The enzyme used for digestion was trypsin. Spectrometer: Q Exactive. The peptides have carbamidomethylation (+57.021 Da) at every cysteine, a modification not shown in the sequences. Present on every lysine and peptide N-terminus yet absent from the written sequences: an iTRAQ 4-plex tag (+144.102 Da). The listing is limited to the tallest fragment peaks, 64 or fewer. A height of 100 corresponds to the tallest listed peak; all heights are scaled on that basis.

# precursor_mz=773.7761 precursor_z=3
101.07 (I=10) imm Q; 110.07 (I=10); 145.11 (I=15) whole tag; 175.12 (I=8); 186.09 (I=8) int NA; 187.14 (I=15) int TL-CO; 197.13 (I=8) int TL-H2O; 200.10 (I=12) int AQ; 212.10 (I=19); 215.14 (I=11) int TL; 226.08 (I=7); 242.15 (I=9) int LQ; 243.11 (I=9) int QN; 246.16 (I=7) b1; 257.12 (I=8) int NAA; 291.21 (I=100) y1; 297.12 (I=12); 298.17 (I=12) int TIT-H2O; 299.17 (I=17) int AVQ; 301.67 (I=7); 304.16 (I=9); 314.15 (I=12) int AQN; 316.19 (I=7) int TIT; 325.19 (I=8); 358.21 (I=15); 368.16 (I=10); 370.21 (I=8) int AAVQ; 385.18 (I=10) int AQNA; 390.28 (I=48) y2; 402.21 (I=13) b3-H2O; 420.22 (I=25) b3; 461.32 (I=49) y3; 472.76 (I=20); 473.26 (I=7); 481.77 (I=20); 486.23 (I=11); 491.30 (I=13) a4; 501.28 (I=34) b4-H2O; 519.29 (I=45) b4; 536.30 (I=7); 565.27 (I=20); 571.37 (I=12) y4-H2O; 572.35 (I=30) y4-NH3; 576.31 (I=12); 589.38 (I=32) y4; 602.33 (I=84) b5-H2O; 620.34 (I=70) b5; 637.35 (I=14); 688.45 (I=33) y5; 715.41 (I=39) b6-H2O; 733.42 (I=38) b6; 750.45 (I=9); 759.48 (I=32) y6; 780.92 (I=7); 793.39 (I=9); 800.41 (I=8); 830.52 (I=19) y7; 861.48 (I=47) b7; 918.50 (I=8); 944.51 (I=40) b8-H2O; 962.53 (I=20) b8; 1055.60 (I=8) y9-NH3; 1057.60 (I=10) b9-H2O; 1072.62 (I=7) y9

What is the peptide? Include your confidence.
{"TSSVTLQTITAQNAAVQAVK": 0.99}

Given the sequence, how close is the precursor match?
The calculated m/z equals 773.7756; accordingly, the error equals +0.7 ppm.

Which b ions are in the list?
b1, b3, b4, b5, b6, b7 and b8.